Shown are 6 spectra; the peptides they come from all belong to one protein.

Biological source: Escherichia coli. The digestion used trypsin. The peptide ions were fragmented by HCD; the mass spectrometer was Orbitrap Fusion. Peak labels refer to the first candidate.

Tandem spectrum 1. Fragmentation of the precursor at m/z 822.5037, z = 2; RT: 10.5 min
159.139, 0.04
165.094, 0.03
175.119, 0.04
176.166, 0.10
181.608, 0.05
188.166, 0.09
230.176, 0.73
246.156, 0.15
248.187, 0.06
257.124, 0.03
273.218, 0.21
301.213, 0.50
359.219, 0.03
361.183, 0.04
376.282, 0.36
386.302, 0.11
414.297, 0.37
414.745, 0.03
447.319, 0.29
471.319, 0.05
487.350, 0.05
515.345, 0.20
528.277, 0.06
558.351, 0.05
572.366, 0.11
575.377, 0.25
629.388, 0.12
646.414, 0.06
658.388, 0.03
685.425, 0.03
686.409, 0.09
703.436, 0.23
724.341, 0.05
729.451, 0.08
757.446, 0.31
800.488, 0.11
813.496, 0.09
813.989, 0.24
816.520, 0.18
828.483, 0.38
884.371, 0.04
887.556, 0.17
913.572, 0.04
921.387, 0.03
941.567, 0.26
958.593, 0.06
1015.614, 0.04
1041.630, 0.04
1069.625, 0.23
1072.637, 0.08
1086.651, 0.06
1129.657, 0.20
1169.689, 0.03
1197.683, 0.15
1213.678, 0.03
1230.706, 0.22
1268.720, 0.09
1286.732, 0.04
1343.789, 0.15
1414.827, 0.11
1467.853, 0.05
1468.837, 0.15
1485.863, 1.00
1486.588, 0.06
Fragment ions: [(376.282, "y1"), (447.319, "y2"), (575.377, "y3"), (703.436, "y4"), (816.520, "y5"), (887.556, "y6"), (1015.614, "y7"), (1072.637, "y8"), (1129.657, "y9"), (1230.706, "y10"), (1343.789, "y11"), (301.213, "b1"), (414.297, "b2"), (515.345, "b3"), (572.366, "b4"), (629.388, "b5"), (757.446, "b6"), (828.483, "b7"), (941.567, "b8"), (1069.625, "b9"), (1197.683, "b10"), (1268.720, "b11"), (558.351, "y3-NH3"), (685.425, "y4-H2O"), (686.409, "y4-NH3"), (1213.678, "y10-NH3"), (273.218, "a1"), (386.302, "a2"), (487.350, "a3"), (729.451, "a6"), (800.488, "a7"), (913.572, "a8"), (1041.630, "a9"), (1169.689, "a10"), (813.496, "precursor-H2O++"), (813.989, "precursor-NH3++"), (257.124, "int. QQ")]
Rank 1: (tmt)-ALTGGQALQQAK(tmt)
Confidence: 99%

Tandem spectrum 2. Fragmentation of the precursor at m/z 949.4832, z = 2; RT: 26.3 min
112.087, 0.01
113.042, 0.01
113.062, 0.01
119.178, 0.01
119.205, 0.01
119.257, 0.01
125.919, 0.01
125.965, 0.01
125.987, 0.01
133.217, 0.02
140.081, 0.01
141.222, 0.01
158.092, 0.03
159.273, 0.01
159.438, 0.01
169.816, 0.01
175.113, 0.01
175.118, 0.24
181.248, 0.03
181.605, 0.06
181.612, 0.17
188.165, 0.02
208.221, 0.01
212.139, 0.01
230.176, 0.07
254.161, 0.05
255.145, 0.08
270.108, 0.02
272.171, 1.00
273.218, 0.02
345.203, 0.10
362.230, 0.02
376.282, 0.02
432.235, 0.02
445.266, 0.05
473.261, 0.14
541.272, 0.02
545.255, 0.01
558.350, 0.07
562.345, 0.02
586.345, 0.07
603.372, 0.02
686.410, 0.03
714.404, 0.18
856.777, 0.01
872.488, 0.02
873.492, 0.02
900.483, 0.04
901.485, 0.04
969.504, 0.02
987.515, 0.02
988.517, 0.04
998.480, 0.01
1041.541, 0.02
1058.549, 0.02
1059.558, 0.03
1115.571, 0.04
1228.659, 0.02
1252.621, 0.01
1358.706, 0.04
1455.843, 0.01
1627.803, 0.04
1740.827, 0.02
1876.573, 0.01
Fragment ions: [(175.118, "y1"), (272.171, "y2"), (541.272, "y5"), (998.480, "y10"), (345.203, "b1"), (473.261, "b2"), (586.345, "b3"), (714.404, "b4"), (900.483, "b5"), (987.515, "b6"), (1058.549, "b7"), (1115.571, "b8"), (1228.659, "b9"), (158.092, "y1-NH3"), (254.161, "y2-H2O"), (255.145, "y2-NH3"), (969.504, "b6-H2O"), (1041.541, "b7-NH3"), (445.266, "a2"), (558.350, "a3"), (686.410, "a4"), (872.488, "a5"), (270.108, "int. PGD"), (112.087, "imm R-NH3"), (873.492, "a5 M+1"), (901.485, "b5 M+1")]
Rank 1: (tmt)-DQIQWSAGIEPGDPR
Confidence: 99%

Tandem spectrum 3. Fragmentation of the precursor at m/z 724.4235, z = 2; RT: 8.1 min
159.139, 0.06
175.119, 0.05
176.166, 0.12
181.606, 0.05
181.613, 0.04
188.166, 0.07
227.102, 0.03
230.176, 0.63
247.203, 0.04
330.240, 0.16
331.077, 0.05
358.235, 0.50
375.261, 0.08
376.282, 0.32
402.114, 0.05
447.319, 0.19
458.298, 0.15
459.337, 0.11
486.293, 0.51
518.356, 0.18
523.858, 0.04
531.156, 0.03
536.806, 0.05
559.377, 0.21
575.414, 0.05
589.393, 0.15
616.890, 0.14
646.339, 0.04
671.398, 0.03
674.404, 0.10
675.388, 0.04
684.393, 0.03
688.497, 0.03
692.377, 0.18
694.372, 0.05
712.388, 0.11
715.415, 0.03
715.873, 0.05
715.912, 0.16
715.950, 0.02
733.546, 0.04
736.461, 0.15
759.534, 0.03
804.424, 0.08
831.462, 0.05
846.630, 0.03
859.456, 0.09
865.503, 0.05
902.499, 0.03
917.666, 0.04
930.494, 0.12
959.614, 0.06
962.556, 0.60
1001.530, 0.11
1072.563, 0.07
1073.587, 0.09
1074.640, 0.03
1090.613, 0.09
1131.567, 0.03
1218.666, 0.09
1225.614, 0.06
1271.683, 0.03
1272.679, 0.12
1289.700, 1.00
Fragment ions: [(376.282, "y1"), (447.319, "y2"), (518.356, "y3"), (589.393, "y4"), (736.461, "y5"), (865.503, "y6"), (962.556, "y7"), (1090.613, "y8"), (358.235, "b1"), (486.293, "b2"), (712.388, "b4"), (859.456, "b5"), (930.494, "b6"), (1001.530, "b7"), (1072.563, "b8"), (1073.587, "y8-NH3"), (536.806, "y8-H2O++"), (694.372, "b4-H2O"), (330.240, "a1"), (458.298, "a2"), (684.393, "a4"), (831.462, "a5"), (902.499, "a6"), (715.415, "precursor-H2O++"), (715.912, "precursor-NH3++"), (227.102, "int. PE")]
Rank 1: (tmt)-QQPEFAAAK(tmt)
Confidence: 99%

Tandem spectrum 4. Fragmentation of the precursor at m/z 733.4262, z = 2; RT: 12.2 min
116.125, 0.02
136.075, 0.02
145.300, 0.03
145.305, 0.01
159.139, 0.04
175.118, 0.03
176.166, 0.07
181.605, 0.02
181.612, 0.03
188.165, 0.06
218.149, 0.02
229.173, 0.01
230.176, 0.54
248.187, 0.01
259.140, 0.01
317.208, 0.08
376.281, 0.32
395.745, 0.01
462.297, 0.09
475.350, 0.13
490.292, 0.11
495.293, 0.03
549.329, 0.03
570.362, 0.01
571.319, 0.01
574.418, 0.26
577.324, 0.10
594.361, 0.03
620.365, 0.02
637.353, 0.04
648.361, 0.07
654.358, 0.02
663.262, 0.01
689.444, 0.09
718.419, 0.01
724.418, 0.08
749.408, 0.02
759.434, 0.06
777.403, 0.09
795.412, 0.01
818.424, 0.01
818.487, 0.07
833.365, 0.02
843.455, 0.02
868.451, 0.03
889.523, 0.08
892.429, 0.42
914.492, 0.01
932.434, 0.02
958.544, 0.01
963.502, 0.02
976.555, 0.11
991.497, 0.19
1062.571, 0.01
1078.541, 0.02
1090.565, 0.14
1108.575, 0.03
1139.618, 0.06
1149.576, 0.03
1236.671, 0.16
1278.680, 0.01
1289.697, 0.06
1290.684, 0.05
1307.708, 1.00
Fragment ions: [(376.281, "y1"), (475.350, "y2"), (574.418, "y3"), (689.444, "y4"), (818.487, "y5"), (889.523, "y6"), (976.555, "y7"), (1139.618, "y8"), (490.292, "b2"), (577.324, "b3"), (648.361, "b4"), (777.403, "b5"), (892.429, "b6"), (991.497, "b7"), (1090.565, "b8"), (958.544, "y7-H2O"), (462.297, "a2"), (549.329, "a3"), (620.365, "a4"), (749.408, "a5"), (963.502, "a7"), (1062.571, "a8"), (724.418, "precursor-H2O++"), (136.075, "imm Y")]
Rank 1: (tmt)-PYSAEDVVK(tmt)
Confidence: 99%

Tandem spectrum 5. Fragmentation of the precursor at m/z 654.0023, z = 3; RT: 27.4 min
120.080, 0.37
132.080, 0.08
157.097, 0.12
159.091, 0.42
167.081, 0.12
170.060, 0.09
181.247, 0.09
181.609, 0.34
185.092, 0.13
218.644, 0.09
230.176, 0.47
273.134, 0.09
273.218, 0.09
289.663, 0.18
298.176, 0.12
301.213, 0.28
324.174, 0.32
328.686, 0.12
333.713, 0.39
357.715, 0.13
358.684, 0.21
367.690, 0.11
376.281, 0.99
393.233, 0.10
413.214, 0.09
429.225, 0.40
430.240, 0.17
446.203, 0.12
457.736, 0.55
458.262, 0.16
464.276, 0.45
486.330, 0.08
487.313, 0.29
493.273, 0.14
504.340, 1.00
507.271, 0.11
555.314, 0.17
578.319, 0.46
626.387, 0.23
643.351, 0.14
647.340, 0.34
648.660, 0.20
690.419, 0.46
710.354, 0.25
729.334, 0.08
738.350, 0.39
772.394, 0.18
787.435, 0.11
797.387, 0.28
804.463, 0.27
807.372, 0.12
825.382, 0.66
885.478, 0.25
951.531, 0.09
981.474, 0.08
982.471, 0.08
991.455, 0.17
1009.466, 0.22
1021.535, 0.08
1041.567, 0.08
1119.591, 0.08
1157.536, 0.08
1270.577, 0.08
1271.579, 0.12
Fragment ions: [(376.281, "y1"), (504.340, "y2"), (690.419, "y3"), (804.463, "y4"), (951.531, "y5"), (301.213, "b1"), (464.276, "b2"), (578.319, "b3"), (738.350, "b4"), (825.382, "b5"), (1009.466, "b7"), (1270.577, "b9"), (486.330, "y2-H2O"), (487.313, "y2-NH3"), (787.435, "y4-NH3"), (1021.535, "y6-NH3"), (807.372, "b5-H2O"), (991.455, "b7-H2O"), (273.218, "a1"), (710.354, "a4"), (797.387, "a5"), (981.474, "a7"), (157.097, "int. SP-CO"), (167.081, "int. SP-H2O"), (185.092, "int. SP"), (120.080, "imm F"), (159.091, "imm W"), (982.471, "a7 M+1"), (1271.579, "b9 M+1")]
Rank 1: (tmt)-AYNC(cam)SPSFNWQK(tmt)
Confidence: 99%

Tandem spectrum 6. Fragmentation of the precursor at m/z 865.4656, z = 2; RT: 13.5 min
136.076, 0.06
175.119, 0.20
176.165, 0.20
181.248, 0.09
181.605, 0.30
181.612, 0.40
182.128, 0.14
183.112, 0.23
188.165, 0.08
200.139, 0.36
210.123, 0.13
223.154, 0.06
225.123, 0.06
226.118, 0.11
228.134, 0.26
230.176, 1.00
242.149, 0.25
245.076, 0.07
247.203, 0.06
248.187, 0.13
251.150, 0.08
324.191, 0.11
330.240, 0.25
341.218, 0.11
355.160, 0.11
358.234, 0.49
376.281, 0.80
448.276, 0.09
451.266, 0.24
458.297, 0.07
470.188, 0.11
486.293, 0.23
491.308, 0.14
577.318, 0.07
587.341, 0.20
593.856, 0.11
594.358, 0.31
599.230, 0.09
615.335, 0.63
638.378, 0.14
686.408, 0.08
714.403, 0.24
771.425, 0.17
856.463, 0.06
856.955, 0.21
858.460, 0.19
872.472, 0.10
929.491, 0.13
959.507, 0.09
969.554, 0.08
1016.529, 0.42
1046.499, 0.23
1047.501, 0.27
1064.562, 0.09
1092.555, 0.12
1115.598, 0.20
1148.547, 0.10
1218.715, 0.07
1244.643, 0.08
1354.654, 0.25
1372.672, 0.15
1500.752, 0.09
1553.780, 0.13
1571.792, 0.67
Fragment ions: [(376.281, "y1"), (491.308, "y2"), (638.378, "y3"), (858.460, "y5"), (959.507, "y6"), (1016.529, "y7"), (1115.598, "y8"), (1244.643, "y9"), (358.234, "b1"), (486.293, "b2"), (615.335, "b3"), (714.403, "b4"), (771.425, "b5"), (872.472, "b6"), (929.491, "b7"), (1092.555, "b8"), (1354.654, "b10"), (330.240, "a1"), (458.297, "a2"), (587.341, "a3"), (686.408, "a4"), (1064.562, "a8"), (856.463, "precursor-H2O++"), (856.955, "precursor-NH3++"), (136.076, "imm Y")]
Rank 1: (tmt)-QQEVGTGYFDK(tmt)
Confidence: 99%

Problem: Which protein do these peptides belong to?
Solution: Isocitrate lyase (aceA, P0A9G6).

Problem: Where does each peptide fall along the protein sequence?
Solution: PYSAEDVVK (26-34), ALTGGQALQQAK (71-82), DQIQWSAGIEPGDPR (132-146), AYNCSPSFNWQK (315-326), QQPEFAAAK (383-391), QQEVGTGYFDK (400-410).

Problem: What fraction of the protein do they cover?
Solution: That is 68 of 434 residues, so 16%.